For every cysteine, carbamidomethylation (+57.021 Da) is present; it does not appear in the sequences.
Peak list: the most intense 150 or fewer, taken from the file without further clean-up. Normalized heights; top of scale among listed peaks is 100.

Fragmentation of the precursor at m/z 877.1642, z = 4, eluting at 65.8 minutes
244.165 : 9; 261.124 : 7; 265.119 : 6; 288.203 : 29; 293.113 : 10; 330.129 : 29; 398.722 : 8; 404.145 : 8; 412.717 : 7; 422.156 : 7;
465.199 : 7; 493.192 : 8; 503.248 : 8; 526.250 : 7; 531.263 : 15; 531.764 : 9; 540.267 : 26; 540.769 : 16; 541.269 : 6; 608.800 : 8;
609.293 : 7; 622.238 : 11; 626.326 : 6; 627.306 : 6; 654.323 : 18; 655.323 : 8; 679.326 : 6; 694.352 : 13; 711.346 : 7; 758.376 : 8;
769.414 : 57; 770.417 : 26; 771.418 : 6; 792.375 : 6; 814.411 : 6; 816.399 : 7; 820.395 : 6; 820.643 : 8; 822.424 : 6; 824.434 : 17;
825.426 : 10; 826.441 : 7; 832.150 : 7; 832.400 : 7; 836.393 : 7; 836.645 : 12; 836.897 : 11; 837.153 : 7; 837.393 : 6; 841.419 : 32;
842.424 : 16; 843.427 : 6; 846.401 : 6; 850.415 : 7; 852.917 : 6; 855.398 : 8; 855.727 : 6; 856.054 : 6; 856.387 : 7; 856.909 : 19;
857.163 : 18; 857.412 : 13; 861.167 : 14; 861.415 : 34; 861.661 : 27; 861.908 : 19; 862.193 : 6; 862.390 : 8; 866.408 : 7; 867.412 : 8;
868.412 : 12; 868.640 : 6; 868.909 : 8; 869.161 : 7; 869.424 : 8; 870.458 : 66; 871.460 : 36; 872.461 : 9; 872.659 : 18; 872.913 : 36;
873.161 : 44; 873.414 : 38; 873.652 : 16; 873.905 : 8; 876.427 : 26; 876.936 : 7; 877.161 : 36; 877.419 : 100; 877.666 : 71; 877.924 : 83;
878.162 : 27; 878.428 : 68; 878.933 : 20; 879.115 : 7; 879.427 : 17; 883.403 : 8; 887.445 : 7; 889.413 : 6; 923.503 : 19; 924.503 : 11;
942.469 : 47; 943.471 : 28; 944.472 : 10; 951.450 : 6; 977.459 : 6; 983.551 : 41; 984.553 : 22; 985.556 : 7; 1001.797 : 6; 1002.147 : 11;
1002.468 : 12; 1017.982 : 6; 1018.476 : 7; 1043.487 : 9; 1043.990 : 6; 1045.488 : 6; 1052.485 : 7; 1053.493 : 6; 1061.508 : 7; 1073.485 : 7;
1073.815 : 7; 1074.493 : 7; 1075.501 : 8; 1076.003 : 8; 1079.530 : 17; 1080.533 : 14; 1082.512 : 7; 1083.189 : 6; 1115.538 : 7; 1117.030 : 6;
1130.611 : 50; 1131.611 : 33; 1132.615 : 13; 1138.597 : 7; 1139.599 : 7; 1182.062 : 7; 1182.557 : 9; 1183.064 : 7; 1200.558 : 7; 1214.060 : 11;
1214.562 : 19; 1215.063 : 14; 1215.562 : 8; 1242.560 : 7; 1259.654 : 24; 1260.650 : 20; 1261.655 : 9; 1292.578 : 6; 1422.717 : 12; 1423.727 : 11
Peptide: YPIEHGIITNW[+31.9898]DDM[+15.9949]EKIWHHTFYNELR, fairly confident
Elemental formula: C160H225N41O47S
Measured neutral mass: 3504.628 Da
Stretches of unproven order: I3-E4, H5-I8, T9-N10, D13-E15, Y23-E25, L26-R27
Ions assigned: 261.124 -> b2; 288.203 -> y2; 503.248 -> b4; 531.263 -> y8-18^2; 531.764 -> y8-18^2+i; 540.267 -> y8^2; 540.769 -> y8^2+i; 541.269 -> y8^2+2i; 608.800 -> y9^2; 679.326 -> b6-18; 694.352 -> y5; 758.376 -> y11^2; 822.424 -> y12^2; 836.393 -> y26^4; 836.645 -> y26^4+i; 836.897 -> y26^4+2i; 837.153 -> y26^4+3i; 841.419 -> y6; 842.424 -> y6+i; 843.427 -> y6+2i; 855.398 -> b20^3; 855.727 -> b20^3+i; 856.054 -> b20^3+2i; 856.387 -> b20^3+3i; 861.167 -> precursor-64^4; 861.415 -> precursor-64^4+i; 861.661 -> precursor-64^4+2i; 861.908 -> precursor-64^4+3i; 872.659 -> precursor-18^4; 872.913 -> precursor-17^4; 873.161 -> precursor-17^4+i; 873.414 -> precursor-17^4+2i; 877.161 -> precursor^4; 877.419 -> precursor^4+i; 877.666 -> precursor^4+2i; 877.924 -> precursor^4+3i; 923.503 -> b8; 924.503 -> b8+i; 942.469 -> y7; 943.471 -> y7+i; 944.472 -> y7+2i; 951.450 -> y14-18^2; 1001.797 -> y23^3; 1017.982 -> y15^2; 1018.476 -> y15^2+i; 1043.487 -> b17-18^2; 1043.990 -> b17-18^2+i; 1052.485 -> b17^2; 1061.508 -> y8-18; 1073.485 -> b25^3; 1073.815 -> b25^3+i; 1075.501 -> y16^2; 1076.003 -> y16^2+i; 1079.530 -> y8; 1080.533 -> y8+i; 1082.512 -> y25^3; 1138.597 -> b10; 1139.599 -> b10+i; 1214.060 -> b19^2; 1214.562 -> b19^2+i; 1215.063 -> b19^2+2i; 1215.562 -> b19^2+3i

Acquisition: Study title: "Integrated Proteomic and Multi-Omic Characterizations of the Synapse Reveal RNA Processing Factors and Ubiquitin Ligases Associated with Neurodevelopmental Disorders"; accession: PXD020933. Species in the dataset: Homo sapiens and Mus musculus. The sample: strain: hiPSC-derived induced neurons; material: induced neurons; time: 3 weeks; extract: postsynaptic density fraction. Cleaved with trypsin. Acquired on Q Exactive with HCD.